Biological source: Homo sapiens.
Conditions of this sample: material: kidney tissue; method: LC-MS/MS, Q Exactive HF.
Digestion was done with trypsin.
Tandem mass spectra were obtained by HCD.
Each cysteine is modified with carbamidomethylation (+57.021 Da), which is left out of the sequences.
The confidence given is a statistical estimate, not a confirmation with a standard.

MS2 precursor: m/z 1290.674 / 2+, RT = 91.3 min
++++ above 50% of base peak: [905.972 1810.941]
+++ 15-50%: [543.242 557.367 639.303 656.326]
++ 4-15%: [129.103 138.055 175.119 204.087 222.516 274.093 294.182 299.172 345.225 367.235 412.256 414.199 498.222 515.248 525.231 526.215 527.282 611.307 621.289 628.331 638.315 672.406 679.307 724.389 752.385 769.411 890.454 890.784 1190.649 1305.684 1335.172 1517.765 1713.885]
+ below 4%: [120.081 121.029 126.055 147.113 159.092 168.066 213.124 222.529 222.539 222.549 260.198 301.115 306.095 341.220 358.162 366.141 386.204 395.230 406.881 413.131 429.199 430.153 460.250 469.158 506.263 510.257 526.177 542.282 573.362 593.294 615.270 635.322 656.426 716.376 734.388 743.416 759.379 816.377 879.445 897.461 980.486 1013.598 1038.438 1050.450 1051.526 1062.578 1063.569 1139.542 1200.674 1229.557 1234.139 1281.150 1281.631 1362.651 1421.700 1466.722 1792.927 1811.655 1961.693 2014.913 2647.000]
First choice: IEDANLIPPVPDDKFQDLVDAVR isolated at M+1
Confidence: probable, 90%
Mods: none | Elemental formula: C115H183N29O38 | Cleavages seen: 14 of 22 | Organism: Homo sapiens | Residues the ladder does not order: I1-D3, P9-V10, P11-D12, K14-Q16, L18-V19, A21-V22
Assignments:
120.081	F immonium
175.119	y1
294.182	int PPV
299.172	int ANL
301.115	int DAN
341.220	int NLI
345.225	y3
358.162	b3
412.256	int ANLI
414.199	int DANL
429.199	b4
460.250	y4
506.263	int PPVPD
515.248	a5
525.231	b5-H2O
526.215	b5-NH3
543.242	b5
621.289	int PPVPDD
628.331	a6
638.315	b6-H2O
639.303	b6-NH3
656.326	b6
672.406	y6
752.385	b7-NH3
759.379	y13++
769.411	b7
905.972	y16++
1062.578	b10
1190.649	y10
1305.684	y11
1713.885	y15
1792.927	b16
1810.941	y16